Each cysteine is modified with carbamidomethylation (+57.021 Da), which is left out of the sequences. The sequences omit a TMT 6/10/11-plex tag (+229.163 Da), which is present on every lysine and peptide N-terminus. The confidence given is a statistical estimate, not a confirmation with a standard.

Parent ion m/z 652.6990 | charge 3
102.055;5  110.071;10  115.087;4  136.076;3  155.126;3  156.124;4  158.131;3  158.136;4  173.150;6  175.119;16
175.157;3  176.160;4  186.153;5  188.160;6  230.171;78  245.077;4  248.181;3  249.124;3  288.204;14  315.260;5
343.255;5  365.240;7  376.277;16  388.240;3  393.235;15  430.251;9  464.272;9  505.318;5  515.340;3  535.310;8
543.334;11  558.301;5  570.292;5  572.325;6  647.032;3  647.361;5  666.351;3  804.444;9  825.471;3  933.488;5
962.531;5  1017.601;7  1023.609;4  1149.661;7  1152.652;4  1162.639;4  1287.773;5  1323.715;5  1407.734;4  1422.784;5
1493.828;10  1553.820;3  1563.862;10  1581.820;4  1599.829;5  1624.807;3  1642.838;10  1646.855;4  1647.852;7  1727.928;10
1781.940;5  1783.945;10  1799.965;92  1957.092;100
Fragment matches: 230.171 -> tag ion | 376.277 -> y1 | 393.235 -> b1 | 1563.862 -> y10 | 804.444 -> y5 | 464.272 -> b2 | 535.310 -> b3 | 365.240 -> a1 | 933.488 -> y6 | 102.055 -> imm(E) | 647.361 -> prec-NH3 3+ M+1 | 1323.715 -> b8 | 505.318 -> y2 | 1152.652 -> b6 | 1023.609 -> b5 | 136.076 -> imm(Y) | 666.351 -> b4 | 647.032 -> prec-NH3 3+
Proposed peptide: YAAMKEGNQEK
Confidence: confident
Modifications: only the fixed ones | Calculated mass: 1955.0755 Da | Precursor mass error: -0.2 ppm | Matched intensity: 30% | Backbone bonds with an ion: 9 of 10 | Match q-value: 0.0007 | From protein: Corrinoid adenosyltransferase MMAB (MMAB, Q96EY8) | Position in protein: 226-236 | Protein's organism: Homo sapiens | Neutral mass: 1955.075 Da | Residues the ladder does not order: G7-N8

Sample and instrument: The specimen is from Homo sapiens. Sample conditions: strain: iPSC line with NKX2-1 GFP and SFTPC tdTomato reporters; material: iPSC-derived alveolar epithelial type 2 cells; genotype: doxycycline-inducible KRAS G12D in AAVS1; extract: whole proteome; tmt mix: doxycycline vs vehicle. The protease used was trypsin. Instrument = Q Exactive HF-X. Where isotope peaks gave a fragment's charge, it was converted to its singly charged m/z.